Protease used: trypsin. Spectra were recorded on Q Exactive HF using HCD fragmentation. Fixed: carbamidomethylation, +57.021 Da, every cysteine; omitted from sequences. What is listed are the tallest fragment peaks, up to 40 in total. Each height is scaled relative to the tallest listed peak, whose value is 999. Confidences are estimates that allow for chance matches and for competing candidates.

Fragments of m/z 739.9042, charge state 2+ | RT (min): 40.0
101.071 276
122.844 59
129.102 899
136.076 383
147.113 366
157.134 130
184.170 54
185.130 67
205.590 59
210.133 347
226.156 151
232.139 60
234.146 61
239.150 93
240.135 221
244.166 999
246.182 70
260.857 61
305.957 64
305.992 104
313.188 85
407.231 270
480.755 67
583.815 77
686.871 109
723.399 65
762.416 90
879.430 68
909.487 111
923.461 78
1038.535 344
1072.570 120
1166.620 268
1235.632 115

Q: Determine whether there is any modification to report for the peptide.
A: Negative.

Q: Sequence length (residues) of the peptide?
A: 12 amino acid residues.

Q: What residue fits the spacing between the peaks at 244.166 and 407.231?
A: The observed gap, 163.065, agrees with the residue mass of tyrosine (Y), 163.063.

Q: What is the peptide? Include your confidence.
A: IAQKEFNQIYPK 0.99

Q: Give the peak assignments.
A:
y1: 147.113
y2: 244.166
y3: 407.231
y6: 762.416
y7: 909.487
y8: 1038.535
y9: 1166.620
y9++: 583.815
b2: 185.130
b3: 313.188
b9: 1072.570
b10: 1235.632
y1-H2O: 129.102
y2-H2O: 226.156
a2: 157.134
immonium Q: 101.071
immonium Y: 136.076

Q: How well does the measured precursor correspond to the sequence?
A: The error is +0.6 ppm relative to the theoretical m/z of 739.9037.

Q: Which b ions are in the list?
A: b2, b3, b9 and b10.